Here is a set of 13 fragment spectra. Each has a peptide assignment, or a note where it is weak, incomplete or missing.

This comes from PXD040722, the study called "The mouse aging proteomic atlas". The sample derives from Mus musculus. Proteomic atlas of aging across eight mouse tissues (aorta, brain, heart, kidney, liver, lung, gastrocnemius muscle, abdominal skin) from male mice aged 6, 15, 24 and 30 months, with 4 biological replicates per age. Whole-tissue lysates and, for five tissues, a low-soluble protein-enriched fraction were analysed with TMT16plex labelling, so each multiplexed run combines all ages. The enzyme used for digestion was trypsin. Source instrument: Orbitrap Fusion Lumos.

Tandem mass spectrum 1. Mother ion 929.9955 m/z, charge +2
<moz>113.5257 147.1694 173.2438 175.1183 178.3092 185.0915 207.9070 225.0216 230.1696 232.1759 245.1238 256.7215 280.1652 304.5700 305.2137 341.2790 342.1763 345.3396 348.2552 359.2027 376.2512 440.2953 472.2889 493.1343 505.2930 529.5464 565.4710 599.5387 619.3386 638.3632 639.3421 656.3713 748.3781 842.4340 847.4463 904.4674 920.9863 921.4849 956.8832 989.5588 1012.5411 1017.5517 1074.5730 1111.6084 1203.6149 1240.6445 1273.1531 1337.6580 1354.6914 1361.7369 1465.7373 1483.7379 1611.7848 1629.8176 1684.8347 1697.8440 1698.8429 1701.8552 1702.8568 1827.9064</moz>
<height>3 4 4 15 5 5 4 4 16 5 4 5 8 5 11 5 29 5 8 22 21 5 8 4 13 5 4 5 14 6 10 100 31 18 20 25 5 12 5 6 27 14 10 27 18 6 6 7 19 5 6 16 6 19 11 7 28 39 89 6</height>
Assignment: [TMTpro]-AENEVGIGEPSLPSR - firm
Bonds covered: 12 of 14
Ion assignments: y1 = 175.1183, int(PS) = 185.0915, y2-NH3 = 245.1238, tag ion = 305.2137, y3-NH3 = 342.1763, a1 = 348.2552, y3 = 359.2027, b1 = 376.2512, y4 = 472.2889, b2 = 505.2930, b3 = 619.3386, y6-H2O = 638.3632, y6-NH3 = 639.3421, y6 = 656.3713, b4 = 748.3781, y8 = 842.4340, b5 = 847.4463, b6 = 904.4674, precursor-H2O++ = 920.9863, precursor-NH3++ = 921.4849, a7 = 989.5588, y10 = 1012.5411, b7 = 1017.5517, b8 = 1074.5730, y11 = 1111.6084, b9 = 1203.6149, y12 = 1240.6445, y13-NH3 = 1337.6580, y13 = 1354.6914, y14-H2O = 1465.7373, y14 = 1483.7379

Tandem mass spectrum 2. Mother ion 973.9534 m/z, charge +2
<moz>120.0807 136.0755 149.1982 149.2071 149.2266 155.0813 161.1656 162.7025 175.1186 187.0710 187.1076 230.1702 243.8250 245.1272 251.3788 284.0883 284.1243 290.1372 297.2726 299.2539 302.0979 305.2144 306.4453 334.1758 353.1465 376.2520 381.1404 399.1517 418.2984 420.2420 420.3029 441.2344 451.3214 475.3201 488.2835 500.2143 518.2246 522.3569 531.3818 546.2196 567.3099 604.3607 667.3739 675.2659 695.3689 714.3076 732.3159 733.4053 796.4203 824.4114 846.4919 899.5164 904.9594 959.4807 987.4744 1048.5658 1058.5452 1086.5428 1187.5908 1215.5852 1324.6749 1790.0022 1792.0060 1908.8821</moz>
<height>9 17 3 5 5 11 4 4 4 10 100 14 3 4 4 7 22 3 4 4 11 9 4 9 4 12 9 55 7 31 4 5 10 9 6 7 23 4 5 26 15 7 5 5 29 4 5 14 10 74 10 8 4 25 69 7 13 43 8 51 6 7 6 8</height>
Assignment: [TMTpro]-DFQEYVEPGEDFPA - firm
Bonds covered: 9 of 13
Cleavage: one end was not made by the enzyme
Ion assignments: imm(F) = 120.0807, imm(Y) = 136.0755, int(PG) = 155.0813, int(GE) = 187.0710, y2 = 187.1076, int(FP) = 245.1272, int(GED-H2O) = 284.0883, int(EPG) = 284.1243, int(GED) = 302.0979, tag ion = 305.2144, y3 = 334.1758, int(PGED) = 399.1517, b1 = 420.2420, int(PGEDF) = 546.2196, b2 = 567.3099, a3 = 667.3739, b3 = 695.3689, y7-H2O = 714.3076, y7 = 732.3159, a4 = 796.4203, b4 = 824.4114, a5 = 959.4807, b5 = 987.4744, a6 = 1058.5452, b6 = 1086.5428, a7 = 1187.5908, b7 = 1215.5852

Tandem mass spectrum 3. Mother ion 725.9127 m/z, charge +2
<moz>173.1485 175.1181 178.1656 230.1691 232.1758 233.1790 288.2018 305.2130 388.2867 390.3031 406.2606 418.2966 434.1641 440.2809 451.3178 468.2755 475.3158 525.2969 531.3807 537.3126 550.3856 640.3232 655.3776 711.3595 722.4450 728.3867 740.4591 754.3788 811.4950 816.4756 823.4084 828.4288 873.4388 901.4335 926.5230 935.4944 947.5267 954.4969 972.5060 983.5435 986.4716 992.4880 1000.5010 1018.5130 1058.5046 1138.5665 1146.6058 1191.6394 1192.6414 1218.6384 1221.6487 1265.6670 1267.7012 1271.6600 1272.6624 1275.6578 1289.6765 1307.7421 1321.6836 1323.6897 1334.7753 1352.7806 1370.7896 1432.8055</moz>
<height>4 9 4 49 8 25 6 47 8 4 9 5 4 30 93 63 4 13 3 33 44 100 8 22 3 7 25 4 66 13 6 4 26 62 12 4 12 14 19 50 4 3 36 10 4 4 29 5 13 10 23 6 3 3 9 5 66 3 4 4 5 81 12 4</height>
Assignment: [TMTpro]-YGDAW[Trp->Kynurenin]VK[TMTpro] - good
Bonds covered: 6 of 6
Ion assignments: tag ion = 305.2130, int(GDAW[Trp->Kynurenin]) = 434.1641, a1 = 440.2809, y1 = 451.3178, b1 = 468.2755, b2 = 525.2969, y2 = 550.3856, b3 = 640.3232, b4 = 711.3595, y3-H2O = 722.4450, y3 = 740.4591, y4 = 811.4950, a5 = 873.4388, b5 = 901.4335, y5 = 926.5230, a6 = 972.5060, y6 = 983.5435, b6 = 1000.5010

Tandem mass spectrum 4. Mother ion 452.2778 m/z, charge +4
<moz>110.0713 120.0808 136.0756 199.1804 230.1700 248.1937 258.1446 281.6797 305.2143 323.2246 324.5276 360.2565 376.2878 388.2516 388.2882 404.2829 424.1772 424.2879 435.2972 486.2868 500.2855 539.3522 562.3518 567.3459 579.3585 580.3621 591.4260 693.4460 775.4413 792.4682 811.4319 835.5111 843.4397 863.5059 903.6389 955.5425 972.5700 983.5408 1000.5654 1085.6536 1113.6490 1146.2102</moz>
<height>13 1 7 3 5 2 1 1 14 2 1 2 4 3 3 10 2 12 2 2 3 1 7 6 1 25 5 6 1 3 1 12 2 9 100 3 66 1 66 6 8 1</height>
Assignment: [TMTpro]-RLW[Dioxidation]AHLIEK[TMTpro] - good
Bonds covered: 5 of 8
Ion assignments: imm(H) = 110.0713, y2-H2O++ = 281.6797, tag ion = 305.2143, y2-H2O = 562.3518, y2 = 580.3621, y3 = 693.4460, b3-NH3 = 775.4413, b3 = 792.4682, a4 = 835.5111, b4 = 863.5059, a5 = 972.5700, b5-NH3 = 983.5408, b5 = 1000.5654, a6 = 1085.6536, b6 = 1113.6490

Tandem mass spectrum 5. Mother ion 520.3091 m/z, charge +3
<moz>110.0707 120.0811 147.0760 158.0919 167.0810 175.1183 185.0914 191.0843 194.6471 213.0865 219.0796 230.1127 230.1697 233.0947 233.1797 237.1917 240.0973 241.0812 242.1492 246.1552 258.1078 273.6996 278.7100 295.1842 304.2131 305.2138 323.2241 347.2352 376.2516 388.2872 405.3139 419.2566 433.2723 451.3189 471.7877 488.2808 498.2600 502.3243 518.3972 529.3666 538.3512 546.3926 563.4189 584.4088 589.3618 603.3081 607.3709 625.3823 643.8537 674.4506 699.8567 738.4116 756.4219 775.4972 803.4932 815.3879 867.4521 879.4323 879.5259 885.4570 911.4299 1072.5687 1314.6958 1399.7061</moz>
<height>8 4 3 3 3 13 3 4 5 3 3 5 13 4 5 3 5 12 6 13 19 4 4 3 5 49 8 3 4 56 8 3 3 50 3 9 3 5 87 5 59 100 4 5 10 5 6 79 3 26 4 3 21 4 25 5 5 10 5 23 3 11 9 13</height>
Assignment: K[TMTpro]LQEMSSK[TMTpro] - good; or [TMTpro]-KLQEMSSK[TMTpro] - speculative
The peaks do not settle the modification site.
Bonds covered: 6 of 7
Ion assignments for the leading candidate: int(MS-CO) = 191.0843, int(MS) = 219.0796, int(QE-CO) = 230.1127, int(QE-H2O) = 240.0973, int(LQ) = 242.1492, int(QE) = 258.1078, b2++ = 273.6996, tag ion = 305.2138, a1 = 405.3139, y1 = 451.3189, y6-H2O++ = 498.2600, a2 = 518.3972, b2-NH3 = 529.3666, y2 = 538.3512, b2 = 546.3926, y3-H2O = 607.3709, y3 = 625.3823, b3 = 674.4506, y4-H2O = 738.4116, y4 = 756.4219, a4 = 775.4972, b4 = 803.4932, y5-H2O = 867.4521, y5 = 885.4570

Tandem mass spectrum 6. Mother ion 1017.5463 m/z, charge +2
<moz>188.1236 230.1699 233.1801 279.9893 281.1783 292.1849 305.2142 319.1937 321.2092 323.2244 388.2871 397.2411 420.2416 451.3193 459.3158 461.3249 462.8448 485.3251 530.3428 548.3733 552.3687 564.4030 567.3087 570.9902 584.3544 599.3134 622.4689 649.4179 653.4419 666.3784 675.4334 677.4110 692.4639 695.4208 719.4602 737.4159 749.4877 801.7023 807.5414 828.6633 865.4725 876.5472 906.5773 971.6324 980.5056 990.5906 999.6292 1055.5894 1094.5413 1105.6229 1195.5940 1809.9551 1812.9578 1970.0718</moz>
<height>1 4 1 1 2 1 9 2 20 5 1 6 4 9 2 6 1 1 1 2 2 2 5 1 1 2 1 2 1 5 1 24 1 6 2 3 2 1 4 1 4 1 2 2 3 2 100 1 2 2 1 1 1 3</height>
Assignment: [TMTpro]-DFVAQN[Deamidated]NTM[Oxidation]QIK[TMTpro] - fair; or [TMTpro]-DFVAQNN[Deamidated]TM[Oxidation]QIK[TMTpro] - speculative
The peaks do not settle the modification site.
Ion assignments for the leading candidate: tag ion = 305.2142, b1 = 420.2416, y1 = 451.3193, y2 = 564.4030, b2 = 567.3087, b3 = 666.3784, y3-NH3 = 675.4334, y3 = 692.4639, b4 = 737.4159, b5 = 865.4725, y5-CH4SO = 876.5472, b6 = 980.5056, y6-CH4SO = 990.5906, b7 = 1094.5413, y7-CH4SO = 1105.6229, b8 = 1195.5940

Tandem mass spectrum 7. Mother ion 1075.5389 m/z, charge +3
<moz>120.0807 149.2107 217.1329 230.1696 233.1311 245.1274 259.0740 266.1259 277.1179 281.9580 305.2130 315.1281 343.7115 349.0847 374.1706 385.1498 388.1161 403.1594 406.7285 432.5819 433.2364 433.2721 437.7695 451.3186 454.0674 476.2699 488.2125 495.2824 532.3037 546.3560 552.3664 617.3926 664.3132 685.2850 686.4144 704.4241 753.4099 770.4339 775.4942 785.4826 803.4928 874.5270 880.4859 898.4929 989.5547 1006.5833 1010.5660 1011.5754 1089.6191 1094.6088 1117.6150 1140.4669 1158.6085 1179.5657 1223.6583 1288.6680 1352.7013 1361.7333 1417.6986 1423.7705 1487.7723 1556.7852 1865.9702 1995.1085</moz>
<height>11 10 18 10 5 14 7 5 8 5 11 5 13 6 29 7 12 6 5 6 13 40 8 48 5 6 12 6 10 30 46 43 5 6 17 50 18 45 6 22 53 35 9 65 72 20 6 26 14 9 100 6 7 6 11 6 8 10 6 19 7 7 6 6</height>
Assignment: [TMTpro]-QLASVADQPFENGFEEM[Oxidation]IQW[Dioxidation]TK[TMTpro] - good
Bonds covered: 15 of 21
Ion assignments: imm(F) = 120.0807, int(PF-CO) = 217.1329, int(PF) = 245.1274, int(FE) = 277.1179, tag ion = 305.2130, int(ADQ) = 315.1281, int(PFE) = 374.1706, b1 = 433.2721, y1 = 451.3186, int(DQPF) = 488.2125, b2 = 546.3560, y2 = 552.3664, b3 = 617.3926, b4-H2O = 686.4144, b4 = 704.4241, y3-NH3 = 753.4099, y3 = 770.4339, a5 = 775.4942, b5-H2O = 785.4826, b5 = 803.4928, b6 = 874.5270, y4-H2O = 880.4859, y4 = 898.4929, b7 = 989.5547, y5 = 1011.5754, a8 = 1089.6191, y6-CH4SO = 1094.6088, b8 = 1117.6150, y6 = 1158.6085, y7-CH4SO = 1223.6583, y8-CH4SO = 1352.7013, b10 = 1361.7333, y10-CH4SO = 1556.7852

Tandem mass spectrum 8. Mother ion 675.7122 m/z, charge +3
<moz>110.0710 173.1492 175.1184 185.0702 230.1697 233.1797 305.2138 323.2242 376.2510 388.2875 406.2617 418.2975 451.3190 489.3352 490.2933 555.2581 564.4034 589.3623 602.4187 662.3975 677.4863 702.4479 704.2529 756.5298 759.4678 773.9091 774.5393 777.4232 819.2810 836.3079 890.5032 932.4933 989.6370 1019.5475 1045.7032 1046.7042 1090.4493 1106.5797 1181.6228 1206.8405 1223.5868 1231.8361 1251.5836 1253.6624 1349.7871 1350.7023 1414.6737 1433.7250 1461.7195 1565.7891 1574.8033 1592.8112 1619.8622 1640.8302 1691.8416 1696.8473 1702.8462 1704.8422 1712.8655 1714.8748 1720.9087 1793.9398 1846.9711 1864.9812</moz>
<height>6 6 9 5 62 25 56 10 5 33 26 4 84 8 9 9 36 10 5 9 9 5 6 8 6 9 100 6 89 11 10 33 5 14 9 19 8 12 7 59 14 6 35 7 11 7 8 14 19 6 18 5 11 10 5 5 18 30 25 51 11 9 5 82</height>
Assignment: [+304.2071]-TC[+45.9877]C[+45.9877]DK[+304.2071]PLLK[+304.2071] - good
Ion assignments: tag ion = 305.2138, b1 = 406.2617, y1 = 451.3190, b2 = 555.2581, y2 = 564.4034, y3 = 677.4863, b3 = 704.2529, y4-H2O = 756.5298, y4 = 774.5393, b4 = 819.2810, y5 = 1206.8405, a5 = 1223.5868, b5 = 1251.5836, a7 = 1433.7250, b7 = 1461.7195, b8 = 1574.8033, y8 = 1619.8622

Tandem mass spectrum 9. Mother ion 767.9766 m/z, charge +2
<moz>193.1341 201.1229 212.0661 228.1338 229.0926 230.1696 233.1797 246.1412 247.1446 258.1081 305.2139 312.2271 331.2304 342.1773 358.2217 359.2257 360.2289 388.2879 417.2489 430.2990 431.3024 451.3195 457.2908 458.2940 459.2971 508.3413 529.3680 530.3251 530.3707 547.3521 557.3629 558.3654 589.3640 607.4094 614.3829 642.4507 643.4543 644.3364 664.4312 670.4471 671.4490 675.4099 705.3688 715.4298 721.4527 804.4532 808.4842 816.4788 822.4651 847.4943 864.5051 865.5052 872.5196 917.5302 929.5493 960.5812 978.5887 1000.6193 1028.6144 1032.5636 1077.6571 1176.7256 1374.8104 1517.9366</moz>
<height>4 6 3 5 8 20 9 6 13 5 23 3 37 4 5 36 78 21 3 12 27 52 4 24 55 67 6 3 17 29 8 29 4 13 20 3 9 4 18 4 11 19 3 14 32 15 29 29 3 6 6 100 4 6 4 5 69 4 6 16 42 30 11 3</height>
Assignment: none found

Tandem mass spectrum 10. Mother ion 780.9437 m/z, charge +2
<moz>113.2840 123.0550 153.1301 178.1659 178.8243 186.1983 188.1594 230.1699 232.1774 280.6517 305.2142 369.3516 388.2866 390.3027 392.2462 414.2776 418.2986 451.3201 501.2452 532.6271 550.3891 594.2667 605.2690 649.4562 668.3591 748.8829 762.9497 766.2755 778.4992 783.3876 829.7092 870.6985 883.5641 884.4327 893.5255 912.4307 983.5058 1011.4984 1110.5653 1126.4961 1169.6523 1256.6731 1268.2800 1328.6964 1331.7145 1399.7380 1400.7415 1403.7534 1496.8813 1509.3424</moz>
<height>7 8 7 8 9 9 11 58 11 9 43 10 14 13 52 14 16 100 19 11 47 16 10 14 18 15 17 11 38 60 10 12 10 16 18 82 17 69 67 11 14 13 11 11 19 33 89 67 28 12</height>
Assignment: [TMTpro]-SLM[Dioxidation]DEVVK[TMTpro] - good
Bonds covered: 6 of 7
Ion assignments: tag ion = 305.2142, b1 = 392.2462, y1 = 451.3201, y2 = 550.3891, y3 = 649.4562, b3 = 668.3591, y4 = 778.4992, b4 = 783.3876, a5 = 884.4327, y5 = 893.5255, b5 = 912.4307, a6 = 983.5058, b6 = 1011.4984, b7 = 1110.5653

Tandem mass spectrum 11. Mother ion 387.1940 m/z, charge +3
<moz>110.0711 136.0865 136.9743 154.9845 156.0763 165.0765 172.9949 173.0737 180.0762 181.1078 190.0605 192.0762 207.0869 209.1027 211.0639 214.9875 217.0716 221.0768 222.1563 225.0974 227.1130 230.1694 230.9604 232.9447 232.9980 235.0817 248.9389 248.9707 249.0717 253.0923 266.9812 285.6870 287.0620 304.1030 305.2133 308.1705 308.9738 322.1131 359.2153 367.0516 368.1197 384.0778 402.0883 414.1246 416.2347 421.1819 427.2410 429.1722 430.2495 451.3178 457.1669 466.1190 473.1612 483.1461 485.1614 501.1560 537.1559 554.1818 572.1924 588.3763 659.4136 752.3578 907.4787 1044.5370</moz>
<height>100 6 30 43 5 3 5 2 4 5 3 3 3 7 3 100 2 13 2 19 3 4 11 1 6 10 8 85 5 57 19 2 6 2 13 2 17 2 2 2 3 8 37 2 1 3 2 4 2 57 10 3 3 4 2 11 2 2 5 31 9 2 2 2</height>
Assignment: DHC[+45.9877]VAHK[+304.2071] - good
Ion assignments: imm(H) = 110.0711, int(AH-CO) = 181.1078, int(AH) = 209.1027, int(C[+45.9877]V-CO) = 221.0768, a2 = 225.0974, b2-H2O = 235.0817, int(C[+45.9877]V) = 249.0717, b2 = 253.0923, int(HC[+45.9877]) = 287.0620, tag ion = 305.2133, int(VAH) = 308.1705, b3-H2O = 384.0778, b3 = 402.0883, y1 = 451.3178, int(HC[+45.9877]VA) = 457.1669, a4 = 473.1612, b4-H2O = 483.1461, b4 = 501.1560, b5-H2O = 554.1818, b5 = 572.1924, y2 = 588.3763, y3 = 659.4136, y5 = 907.4787, y6 = 1044.5370

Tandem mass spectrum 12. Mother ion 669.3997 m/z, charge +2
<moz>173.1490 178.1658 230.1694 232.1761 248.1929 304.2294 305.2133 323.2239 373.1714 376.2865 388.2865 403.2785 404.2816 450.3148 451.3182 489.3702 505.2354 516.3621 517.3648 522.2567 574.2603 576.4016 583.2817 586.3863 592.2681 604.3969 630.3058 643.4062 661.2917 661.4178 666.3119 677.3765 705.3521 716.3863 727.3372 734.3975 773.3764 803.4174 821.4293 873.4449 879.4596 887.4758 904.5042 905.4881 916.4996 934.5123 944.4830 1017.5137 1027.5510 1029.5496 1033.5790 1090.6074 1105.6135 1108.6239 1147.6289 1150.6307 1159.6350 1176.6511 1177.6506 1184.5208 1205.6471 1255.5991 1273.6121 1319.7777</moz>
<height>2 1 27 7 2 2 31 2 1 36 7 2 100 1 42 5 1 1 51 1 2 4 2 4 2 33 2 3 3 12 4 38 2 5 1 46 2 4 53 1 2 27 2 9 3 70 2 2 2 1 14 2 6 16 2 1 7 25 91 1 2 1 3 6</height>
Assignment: [TMTpro]-VLSGED[Dehydrated]K[TMTpro] - tentative; or [TMTpro]-VLSGE[Dehydrated]DK[TMTpro] - tentative
The peaks do not settle the modification site.
Ion assignments for the leading candidate: tag ion = 305.2133, a1 = 376.2865, b1 = 404.2816, y1 = 451.3182, a2 = 489.3702, b2 = 517.3648, a3 = 576.4016, b3-H2O = 586.3863, b3 = 604.3969, b4-H2O = 643.4062, b4 = 661.4178, y3 = 677.3765, y4-H2O = 716.3863, y4 = 734.3975, y5-H2O = 803.4174, y5 = 821.4293, b6 = 887.4758, y6-H2O = 916.4996, y6 = 934.5123

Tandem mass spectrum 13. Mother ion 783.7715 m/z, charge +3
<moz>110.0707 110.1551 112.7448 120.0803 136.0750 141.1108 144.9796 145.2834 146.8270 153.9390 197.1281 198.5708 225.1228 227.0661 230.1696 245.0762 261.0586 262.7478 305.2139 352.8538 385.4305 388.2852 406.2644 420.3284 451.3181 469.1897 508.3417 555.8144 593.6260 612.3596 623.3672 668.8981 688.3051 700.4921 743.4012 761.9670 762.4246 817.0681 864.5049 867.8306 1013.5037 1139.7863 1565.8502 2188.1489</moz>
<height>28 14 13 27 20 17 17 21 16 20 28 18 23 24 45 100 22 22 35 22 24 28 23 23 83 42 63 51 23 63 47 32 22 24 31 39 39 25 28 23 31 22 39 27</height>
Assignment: [+304.2071]-EK[+304.2071]EDLLC[+45.9877]GAIN[+0.9840]GK[+304.2071] - good
Ion assignments: tag ion = 305.2139, a1 = 406.2644, y1 = 451.3181, y2 = 508.3417, b4++ = 555.8144, b5++ = 612.3596, y3 = 623.3672, b6++ = 668.8981, b7++ = 743.4012, y6 = 864.5049, y7 = 1013.5037